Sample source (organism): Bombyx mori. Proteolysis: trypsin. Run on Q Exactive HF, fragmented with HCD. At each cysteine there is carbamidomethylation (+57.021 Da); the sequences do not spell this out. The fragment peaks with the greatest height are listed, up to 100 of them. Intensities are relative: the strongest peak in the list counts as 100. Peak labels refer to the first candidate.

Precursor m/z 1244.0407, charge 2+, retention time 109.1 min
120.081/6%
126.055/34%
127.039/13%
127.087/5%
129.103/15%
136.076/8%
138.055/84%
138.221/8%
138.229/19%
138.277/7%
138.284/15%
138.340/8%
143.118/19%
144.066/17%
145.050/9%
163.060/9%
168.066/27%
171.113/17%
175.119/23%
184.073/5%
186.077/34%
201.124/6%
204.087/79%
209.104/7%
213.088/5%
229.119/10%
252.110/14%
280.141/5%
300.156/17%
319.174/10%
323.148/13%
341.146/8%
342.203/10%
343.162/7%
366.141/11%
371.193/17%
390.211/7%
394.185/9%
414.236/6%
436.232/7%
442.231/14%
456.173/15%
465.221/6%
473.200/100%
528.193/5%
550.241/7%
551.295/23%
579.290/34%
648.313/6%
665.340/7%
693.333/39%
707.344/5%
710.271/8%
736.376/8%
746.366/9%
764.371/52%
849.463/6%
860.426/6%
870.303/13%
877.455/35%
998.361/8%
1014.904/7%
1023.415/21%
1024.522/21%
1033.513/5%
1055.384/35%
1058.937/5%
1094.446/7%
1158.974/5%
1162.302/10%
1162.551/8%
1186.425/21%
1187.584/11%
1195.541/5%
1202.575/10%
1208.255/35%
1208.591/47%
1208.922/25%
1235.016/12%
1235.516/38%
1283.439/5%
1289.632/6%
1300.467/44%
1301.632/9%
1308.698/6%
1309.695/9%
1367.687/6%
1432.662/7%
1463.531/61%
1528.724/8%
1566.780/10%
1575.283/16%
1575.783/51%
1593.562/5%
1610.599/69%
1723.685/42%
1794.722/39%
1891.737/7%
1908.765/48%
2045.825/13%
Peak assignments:
175.119 y1
319.174 y3
390.211 y4
550.241 y5
710.271 y6
870.303 y7
998.361 y8
1055.384 y9
1186.425 y10
1300.467 y11
1463.531 y12
1610.599 y13
1723.685 y14
1794.722 y15
1908.765 y16
2045.825 y17
1023.415 y17^2
1058.937 y18^2
1094.446 y19^2
1158.974 y20^2
171.113 b2
300.156 b3
371.193 b4
442.231 b5
579.290 b6
693.333 b7
764.371 b8
877.455 b9
1024.522 b10
1187.584 b11
1301.632 b12
1432.662 b13
1283.439 y11-NH3
1593.562 y13-NH3
1891.737 y16-NH3
1014.904 y17-NH3^2
746.366 b8-H2O
860.426 b9-NH3
143.118 a2
414.236 a5
551.295 a6
665.340 a7
736.376 a8
849.463 a9
1235.016 p-H2O^2
1235.516 p-NH3^2
201.124 int. VE-CO
209.104 int. AH
229.119 int. VE
252.110 int. HN
280.141 int. AAH
323.148 int. AHN
394.185 int. AAHN
436.232 int. HNAL
120.081 Imm-F
136.076 Imm-Y
ID: AVEAAHNALFYNMGQCCCAGSR (0.99)
Chemical formula: C101H155N33O33S4
Theoretical neutral mass: 2486.0348 Da
Error: +12.9 ppm
Bonds covered: 19 of 21
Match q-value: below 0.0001
From protein: Mitochondrial aldehyde dehydrogenase (733015, Q1HPM7)
Position in protein: 299-320
Species: Bombyx mori
Order taken from the database: A1-V2, G20-S21